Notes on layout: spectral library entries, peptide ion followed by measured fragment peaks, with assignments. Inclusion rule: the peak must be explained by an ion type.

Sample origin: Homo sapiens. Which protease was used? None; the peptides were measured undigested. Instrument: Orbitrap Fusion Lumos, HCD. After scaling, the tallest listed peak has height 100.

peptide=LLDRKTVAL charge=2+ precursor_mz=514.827
915.562 (36) y8
897.551 (38) b8
826.515 (80) b7
802.478 (68) y7
798.524 (29) a7
784.468 (65) y7-H2O
727.447 (26) b6
709.436 (14) b6-H2O
687.453 (13) y6
626.399 (30) b5
505.822 (17) precursor-H2O^2
458.284 (100) y8^2
449.280 (66) b8^2
440.274 (16) b8-H2O^2
413.761 (52) b7^2
404.756 (17) b7-H2O^2
401.743 (12) y7^2
364.227 (16) b6^2
355.222 (10) b6-H2O^2
344.228 (14) y6^2
227.175 (33) b2
203.139 (74) y2
201.123 (18) int TV
199.181 (95) a2
173.128 (28) int TV-CO
171.113 (16) int VA
132.102 (43) y1
Confidence: 99%

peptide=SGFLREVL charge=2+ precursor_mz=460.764
833.489 (39) y7
789.426 (42) b7
776.467 (57) y6
761.431 (38) a7
690.357 (62) b6
662.362 (19) a6
629.398 (100) y5
611.389 (4) y5-H2O
561.315 (12) b5
546.304 (9) int FLRE
516.314 (40) y4
498.304 (7) y4-H2O
399.235 (3) int LRE
388.737 (3) y6^2
345.682 (6) b6^2
292.129 (13) b3
274.118 (2) b3-H2O
231.170 (5) y2
145.061 (19) b2
132.102 (37) y1
120.081 (71) imm. F
117.066 (14) a2
Confidence: 99%

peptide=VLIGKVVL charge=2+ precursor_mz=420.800
741.525 (7) y7
709.497 (3) b7
628.439 (33) y6
610.429 (18) b6
582.433 (3) a6
515.355 (29) y5
511.359 (14) b5
493.352 (4) b5-H2O
458.335 (5) y4
412.292 (4) int LIGK
398.276 (62) int IGKV
384.260 (16) int GKVV
299.208 (25) int IGK
285.192 (11) int GKV
231.170 (3) y2
213.160 (33) b2
185.165 (100) a2
132.102 (10) y1
Confidence: 98%

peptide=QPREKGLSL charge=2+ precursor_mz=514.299
899.530 (3) y8
809.463 (16) b7
792.437 (8) b7-NH3
781.469 (6) a7
696.378 (5) b6
679.354 (6) b6-NH3
639.358 (5) b5
622.329 (5) b5-NH3
511.264 (3) b4
505.789 (100) precursor-NH3^2
505.293 (99) precursor-H2O^2
448.752 (14) b8^2
439.746 (25) b8-H2O^2
405.235 (3) b7^2
396.724 (11) b7-NH3^2
396.230 (18) b7-H2O^2
219.134 (26) y2
201.123 (8) y2-H2O
132.102 (9) y1
Confidence: 99%

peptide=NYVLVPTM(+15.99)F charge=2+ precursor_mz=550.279
610.291 (9) y5
589.336 (15) b5
511.222 (100) y4
493.210 (12) y4-H2O
490.266 (29) b4
473.240 (8) b4-NH3
447.224 (19) y4-CH4SO
377.182 (57) b3
346.143 (18) int PTM(+15.99)
328.133 (25) int PTM(+15.99)-H2O
313.121 (26) y2
278.114 (43) b2
261.087 (7) b2-NH3
250.119 (64) a2
249.123 (10) y2-CH4SO
166.086 (17) y1
136.076 (24) imm. Y
120.081 (34) imm. F
Confidence: 99%